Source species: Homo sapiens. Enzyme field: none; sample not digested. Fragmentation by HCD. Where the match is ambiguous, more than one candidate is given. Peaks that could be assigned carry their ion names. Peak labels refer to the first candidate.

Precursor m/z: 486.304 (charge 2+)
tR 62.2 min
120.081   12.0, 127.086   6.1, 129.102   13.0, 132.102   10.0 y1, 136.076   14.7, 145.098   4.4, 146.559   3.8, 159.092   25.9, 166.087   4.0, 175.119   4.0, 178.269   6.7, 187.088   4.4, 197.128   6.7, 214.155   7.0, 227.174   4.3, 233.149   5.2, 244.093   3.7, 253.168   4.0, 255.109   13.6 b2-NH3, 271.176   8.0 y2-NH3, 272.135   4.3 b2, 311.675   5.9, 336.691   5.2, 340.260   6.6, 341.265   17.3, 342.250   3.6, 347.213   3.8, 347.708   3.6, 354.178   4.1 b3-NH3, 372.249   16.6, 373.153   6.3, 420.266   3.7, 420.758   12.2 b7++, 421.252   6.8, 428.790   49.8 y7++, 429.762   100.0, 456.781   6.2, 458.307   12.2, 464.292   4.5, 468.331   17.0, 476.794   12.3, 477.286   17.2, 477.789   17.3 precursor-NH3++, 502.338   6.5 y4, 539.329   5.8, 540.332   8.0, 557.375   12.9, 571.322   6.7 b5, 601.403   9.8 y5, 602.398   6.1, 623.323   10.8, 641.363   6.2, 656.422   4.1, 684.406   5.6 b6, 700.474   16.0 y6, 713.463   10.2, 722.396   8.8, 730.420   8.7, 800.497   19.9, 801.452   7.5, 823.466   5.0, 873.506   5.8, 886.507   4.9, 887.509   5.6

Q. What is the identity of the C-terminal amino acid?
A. Leucine or isoleucine (L/I).

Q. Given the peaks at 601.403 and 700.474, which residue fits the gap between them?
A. A difference of 99.071 is observed; it matches valine (V), residue mass 99.068.

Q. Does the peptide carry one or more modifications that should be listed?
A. No.

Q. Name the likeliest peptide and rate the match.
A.
1. DRVVTLRL (secure)

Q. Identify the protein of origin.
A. E3 ubiquitin-protein ligase RNF123 (RNF123, Q5XPI4), residues 1130 to 1137.